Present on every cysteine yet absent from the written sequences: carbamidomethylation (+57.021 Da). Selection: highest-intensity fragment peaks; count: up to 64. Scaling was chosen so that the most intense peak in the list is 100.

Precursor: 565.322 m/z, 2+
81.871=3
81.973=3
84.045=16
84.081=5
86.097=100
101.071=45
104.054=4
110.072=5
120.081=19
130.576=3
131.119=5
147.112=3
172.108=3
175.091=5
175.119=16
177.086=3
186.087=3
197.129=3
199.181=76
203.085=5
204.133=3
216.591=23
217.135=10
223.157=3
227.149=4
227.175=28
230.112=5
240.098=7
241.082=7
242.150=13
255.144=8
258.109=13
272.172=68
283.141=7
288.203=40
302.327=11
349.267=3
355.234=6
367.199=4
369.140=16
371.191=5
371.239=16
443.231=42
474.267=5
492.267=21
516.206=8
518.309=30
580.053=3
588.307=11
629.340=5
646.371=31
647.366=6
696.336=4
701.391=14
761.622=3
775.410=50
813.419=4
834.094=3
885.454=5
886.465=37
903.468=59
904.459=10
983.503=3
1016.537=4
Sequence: LLQEQFVPR - confident
Mods: none; Elemental formula: C52H84N14O14; Intensity explained: 68%; Backbone bonds with an ion: 7 of 8; Source protein: 14-3-3 protein (QR46_1908, A0A132NVK0); Organism: Giardia duodenalis; Residues whose order the peaks leave open: none
Fragment matches: 175.119: y1, 272.172: y2, 371.239: y3, 518.309: y4, 646.371: y5, 775.410: y6, 903.468: y7, 227.175: b2, 355.234: b3, 255.144: y2-NH3, 629.340: y5-NH3, 885.454: y7-H2O, 443.231: y7-H2O^2, 199.181: a2, 197.129: int(VP), 230.112: int(QE-CO), 240.098: int(QE-H2O), 242.150: int(LQ), 258.109: int(QE), 371.191: int(LQE), 84.045: imm(E-H2O), 86.097: imm(L/I), 101.071: imm(Q), 120.081: imm(F)

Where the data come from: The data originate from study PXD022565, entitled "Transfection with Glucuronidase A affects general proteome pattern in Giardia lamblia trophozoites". Sample from Giardia duodenalis assemblage B. Sample conditions: strain: WBC6; material: trophozoites; genotype: wild type (untransfected); medium: modified TYI-S-33. The peptides result from digestion with trypsin. Acquisition: HCD on Q Exactive HF.